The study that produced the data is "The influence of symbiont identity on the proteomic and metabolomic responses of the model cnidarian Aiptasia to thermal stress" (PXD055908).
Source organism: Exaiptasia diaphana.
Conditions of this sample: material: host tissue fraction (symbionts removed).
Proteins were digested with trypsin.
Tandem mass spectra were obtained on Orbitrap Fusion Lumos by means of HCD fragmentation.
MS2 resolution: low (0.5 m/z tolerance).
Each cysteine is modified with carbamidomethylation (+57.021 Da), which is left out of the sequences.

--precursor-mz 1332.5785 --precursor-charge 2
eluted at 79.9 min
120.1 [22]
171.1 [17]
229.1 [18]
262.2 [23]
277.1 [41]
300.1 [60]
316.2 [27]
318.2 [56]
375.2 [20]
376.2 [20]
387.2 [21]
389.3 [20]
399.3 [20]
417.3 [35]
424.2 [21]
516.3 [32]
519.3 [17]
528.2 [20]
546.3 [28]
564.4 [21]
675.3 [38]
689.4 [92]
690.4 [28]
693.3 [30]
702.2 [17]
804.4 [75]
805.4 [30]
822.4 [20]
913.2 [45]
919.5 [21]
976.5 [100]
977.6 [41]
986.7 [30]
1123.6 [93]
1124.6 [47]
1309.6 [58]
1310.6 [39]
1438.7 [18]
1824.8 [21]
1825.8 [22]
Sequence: TSEVFEFPCEEWFGDDSGGLLSR
Confidence: 0.99
Close rivals: -
Theoretical neutral mass: 2663.1486 Da
Matched intensity: 83%
Cleavages seen: 13 of 22
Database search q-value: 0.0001
Taxon: Exaiptasia diaphana
Order taken from the database: T1-E3, P8-E10, G14-D15, S17-L20, S22-R23
Marked peaks: 976.5 = y10+ | 1123.6 = y11+ | 689.4 = y7+ | 804.4 = y8+ | 300.1 = b3-H2O+ | 1309.6 = y12+ | 318.2 = b3+ | 1124.6 = y11+ iso1 | 913.2 = y16++ | 977.6 = y10+ iso1 | 1310.6 = y12+ iso1 | 675.3 = b6-H2O+ | 417.3 = b4+ | 805.4 = y8+ iso1 | 693.3 = b6+ | 986.7 = y17++ | 546.3 = b5-H2O+ | 690.4 = y7+ iso1 | 262.2 = y2+ | 120.1 = imm. F | 1825.8 = y16+ iso1 | 1824.8 = y16+ | 564.4 = b5+ | 919.5 = y9+ or b8-H2O+ | 389.3 = a4+ | 399.3 = b4-H2O+ | 822.4 = b7-H2O+ | 375.2 = y3+ | 1438.7 = y13+ | 171.1 = b2-H2O+